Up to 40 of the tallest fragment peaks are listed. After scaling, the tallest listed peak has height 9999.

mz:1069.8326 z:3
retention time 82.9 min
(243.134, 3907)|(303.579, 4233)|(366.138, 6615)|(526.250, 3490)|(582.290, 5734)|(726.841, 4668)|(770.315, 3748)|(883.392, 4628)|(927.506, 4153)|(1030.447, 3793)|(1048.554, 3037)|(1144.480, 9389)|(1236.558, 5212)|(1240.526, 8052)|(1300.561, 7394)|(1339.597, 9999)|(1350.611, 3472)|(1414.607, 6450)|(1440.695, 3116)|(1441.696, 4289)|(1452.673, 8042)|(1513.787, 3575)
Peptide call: GGPADLAGLEDEDVIIEVNGVNM(+15.99)LDESYEK
Probability correct: 0.90
Could also be: n/a
Chemical formula: C136H215N33O54S | Theoretical neutral mass: 3206.4813 Da | Precursor mass error: -1.7 ppm | Bonds covered: 11 of 29 | Source protein: Na(+)/H(+) exchange regulatory cofactor NHE-RF3 (PDZK1, Q3T0X8) | Residues: 408-437 | Species: Bos taurus
Marked peaks:
mz,ion
526.250,y4
770.315,y6
883.392,y7
1030.447,y8
1144.480,y9
1300.561,y11
1414.607,y12
582.290,b7
1240.526,b13
1339.597,b14
1452.673,b15
1350.611,y12-64
243.134,LE internal

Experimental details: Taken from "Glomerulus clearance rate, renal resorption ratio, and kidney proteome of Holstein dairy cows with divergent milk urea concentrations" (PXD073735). The biological material was derived from Bos taurus. Sample details: strain: German Holstein; material: kidney cortex and medulla; medium: total mixed ration, 15% crude protein. Peptides were produced with trypsin as the protease. MS/MS acquired on Q Exactive HF.